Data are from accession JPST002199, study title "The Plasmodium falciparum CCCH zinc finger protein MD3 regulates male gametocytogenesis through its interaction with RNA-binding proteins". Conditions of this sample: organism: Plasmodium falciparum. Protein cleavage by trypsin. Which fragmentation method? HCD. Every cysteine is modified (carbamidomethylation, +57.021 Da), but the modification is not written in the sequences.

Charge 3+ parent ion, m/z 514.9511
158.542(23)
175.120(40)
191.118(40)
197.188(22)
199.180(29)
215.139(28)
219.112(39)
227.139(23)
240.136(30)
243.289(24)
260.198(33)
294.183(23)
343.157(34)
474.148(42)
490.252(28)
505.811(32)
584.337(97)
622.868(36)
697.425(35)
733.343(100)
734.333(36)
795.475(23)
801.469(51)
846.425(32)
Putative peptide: KILNDIINEDDIK
Confidence: 90%
Next best: nothing close
Theoretical neutral mass: 1541.8301 Da | Error: +0.9 ppm | Explained intensity: 41% | Cleavages seen: 5 of 12 | Order taken from the database: K1-D5, N8-E9, I12-K13
Peak assignments: 260.198: y2 +IK, 490.252: y4 +DD, 733.343: y6 +NE, 846.425: y7 +I, 584.337: b5, 697.425: b6 +I, 474.148: internal NEDD